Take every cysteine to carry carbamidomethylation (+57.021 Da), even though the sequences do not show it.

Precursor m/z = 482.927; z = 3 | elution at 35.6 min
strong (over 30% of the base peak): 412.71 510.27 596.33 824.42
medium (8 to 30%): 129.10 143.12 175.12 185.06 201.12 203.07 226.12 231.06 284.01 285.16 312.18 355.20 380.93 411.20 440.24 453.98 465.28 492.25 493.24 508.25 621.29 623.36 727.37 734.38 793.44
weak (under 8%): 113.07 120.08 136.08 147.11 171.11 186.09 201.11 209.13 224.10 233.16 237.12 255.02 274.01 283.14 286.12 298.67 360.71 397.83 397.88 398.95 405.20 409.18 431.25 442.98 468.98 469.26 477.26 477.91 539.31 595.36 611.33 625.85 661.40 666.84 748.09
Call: PQGQVLPMGVQHR (confidence 0.99)
Formula: C62H103N21O17S
Calculated mass: 1445.7562 Da
From protein: Coiled-coil domain-containing protein 40 (CCDC40, Q4G0X9)
Species: Homo sapiens
Annotated peaks: y1 = 175.12; y2 = 312.18; y3 = 440.24; y4 = 539.31; y5 = 596.33; y5^2 = 298.67; y6 = 727.37; y7 = 824.42; y7^2 = 412.71; y8^2 = 469.26; y11^2 = 611.33; b2 = 226.12; b3 = 283.14; b4 = 411.20; b5 = 510.27; b6 = 623.36; y12-17^2 = 666.84; b5-17 = 493.24; a6 = 595.36; precursor-17^3 = 477.26; int. QG = 186.09; int. GQV = 285.16; int. PMG = 286.12

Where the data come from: The origin of the sample is Homo sapiens. Precursors were fragmented using HCD.